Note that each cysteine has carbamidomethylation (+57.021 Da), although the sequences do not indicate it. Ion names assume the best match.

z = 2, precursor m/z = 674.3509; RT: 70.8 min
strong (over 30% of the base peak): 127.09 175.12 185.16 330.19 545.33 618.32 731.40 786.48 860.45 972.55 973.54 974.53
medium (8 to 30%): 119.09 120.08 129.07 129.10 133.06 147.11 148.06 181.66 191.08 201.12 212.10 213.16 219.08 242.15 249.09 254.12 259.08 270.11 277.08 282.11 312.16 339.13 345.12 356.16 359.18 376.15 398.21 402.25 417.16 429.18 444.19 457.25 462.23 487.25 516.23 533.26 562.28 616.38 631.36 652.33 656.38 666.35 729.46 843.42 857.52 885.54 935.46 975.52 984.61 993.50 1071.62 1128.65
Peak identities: y1+ 175.12, y7+ 729.46, y8+ 786.48, y9+ 857.52, y10+ 972.55, y11+ 1071.62, b2+ 277.08, b3+ 376.15, b2-H2O+ 259.08, a2+ 249.09
Top candidate: M[+15.9949]EVDAGGATVLLR (99%)
Chemical formula: C56H98N16O20S
Monoisotopic mass: 1346.6864 Da
Precursor error: +0.6 ppm
Bonds covered: 6 of 12
Precursor neutral mass: 1346.687 Da

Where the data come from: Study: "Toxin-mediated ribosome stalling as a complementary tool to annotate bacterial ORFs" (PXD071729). Species: Mycobacterium tuberculosis H37Rv. The peptides result from digestion with trypsin. Instrument: Orbitrap Eclipse.